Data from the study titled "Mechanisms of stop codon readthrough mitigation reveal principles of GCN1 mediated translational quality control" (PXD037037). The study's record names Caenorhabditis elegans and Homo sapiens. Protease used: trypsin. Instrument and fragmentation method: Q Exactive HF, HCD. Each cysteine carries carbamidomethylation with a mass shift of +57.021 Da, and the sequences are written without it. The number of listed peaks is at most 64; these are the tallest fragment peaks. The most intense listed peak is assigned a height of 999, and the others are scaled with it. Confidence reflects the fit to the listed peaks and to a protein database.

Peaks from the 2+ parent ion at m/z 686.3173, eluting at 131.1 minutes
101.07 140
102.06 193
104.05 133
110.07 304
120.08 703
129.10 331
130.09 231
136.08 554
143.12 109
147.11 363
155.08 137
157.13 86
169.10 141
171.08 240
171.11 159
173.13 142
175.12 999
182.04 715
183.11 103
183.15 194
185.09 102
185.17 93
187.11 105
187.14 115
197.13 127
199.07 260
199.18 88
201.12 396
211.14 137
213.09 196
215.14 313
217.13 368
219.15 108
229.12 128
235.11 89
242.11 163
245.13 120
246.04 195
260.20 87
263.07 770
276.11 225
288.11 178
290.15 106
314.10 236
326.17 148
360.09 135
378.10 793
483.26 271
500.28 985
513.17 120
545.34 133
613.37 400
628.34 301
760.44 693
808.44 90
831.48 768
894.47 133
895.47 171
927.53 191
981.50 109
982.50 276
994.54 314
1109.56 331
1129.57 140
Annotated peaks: 175.12 is y1 | 290.15 is y2 | 500.28 is y4 | 613.37 is y5 | 760.44 is y6 | 831.48 is y7 | 994.54 is y8 | 1109.56 is y9 | 263.07 is b2 | 378.10 is b3 | 483.26 is y4-NH3 | 199.07 is b2-CH4SO | 314.10 is b3-CH4SO | 360.09 is b3-H2O | 183.15 is internal-LP-CO | 201.12 is internal-ID-CO | 211.14 is internal-LP | 229.12 is internal-ID | 235.11 is internal-YA | 326.17 is internal-PID | 104.05 is imm(M) | 120.08 is imm(F) | 136.08 is imm(Y)
Plausible peptides:
#1 DM(+15.99)DYAFLPIDR	99%
Mods: oxidation on M2 | Theoretical neutral mass: 1370.6177 Da | Mass error: +1.7 ppm | Bonds covered: 8 of 10 | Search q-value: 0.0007 | Source protein: Vitellogenin-2 (vit-2, P05690) | Position in protein: 778-788 | Organism: Caenorhabditis elegans | Precursor neutral mass: 1370.620 Da | Residues the ladder does not order: D1-M2, P8-I9